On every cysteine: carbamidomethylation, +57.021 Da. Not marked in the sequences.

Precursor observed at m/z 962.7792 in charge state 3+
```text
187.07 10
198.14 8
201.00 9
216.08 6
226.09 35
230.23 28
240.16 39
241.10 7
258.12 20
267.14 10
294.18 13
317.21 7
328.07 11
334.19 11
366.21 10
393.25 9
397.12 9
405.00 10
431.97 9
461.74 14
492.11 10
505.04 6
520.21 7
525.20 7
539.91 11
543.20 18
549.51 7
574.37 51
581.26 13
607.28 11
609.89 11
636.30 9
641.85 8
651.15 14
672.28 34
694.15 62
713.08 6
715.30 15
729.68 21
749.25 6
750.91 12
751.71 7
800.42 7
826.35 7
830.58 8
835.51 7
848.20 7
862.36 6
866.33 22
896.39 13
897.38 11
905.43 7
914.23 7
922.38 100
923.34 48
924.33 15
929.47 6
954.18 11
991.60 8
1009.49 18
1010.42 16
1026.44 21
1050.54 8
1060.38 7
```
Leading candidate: EHVSGALSDLSFGEAPAAPQPSMSSEER
Certainty: firm
Theoretical neutral mass: 2885.3138 Da; Mass error: +0.7 ppm; Matched intensity: 45%; Cleavages seen: 13 of 27; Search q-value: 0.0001; Residues the ladder does not order: E1-H2, S4-A6, L7-D9, S11-E14, P16-A17, P21-M23, S25-R28
Marked peaks:
520.21  y4
607.28  y5
922.38  y8
461.74  y8 2+
1050.54  y9
574.37  y10 2+
609.89  y11 2+
729.68  y14 2+
267.14  b2
366.21  b3
581.26  b6
896.39  b9
1009.49  b10
715.30  b14 2+
750.91  b15 2+
905.43  y8-NH3
492.11  b5-H2O
694.15  y13 2+ or b7
923.34  y8 13C

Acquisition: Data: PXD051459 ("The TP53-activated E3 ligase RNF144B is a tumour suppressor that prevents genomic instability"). The material is from Mus musculus. Sample details: material: oncogene-expressing (E1A, HRas G12V) mouse embryonic fibroblasts; genotype: Rnf144b knockdown (shRNA); medium: DMEM with 10% FBS. Proteins were proteolysed with trypsin. Instrument: Orbitrap Eclipse, HCD. MS2 resolution: low (0.5 m/z tolerance).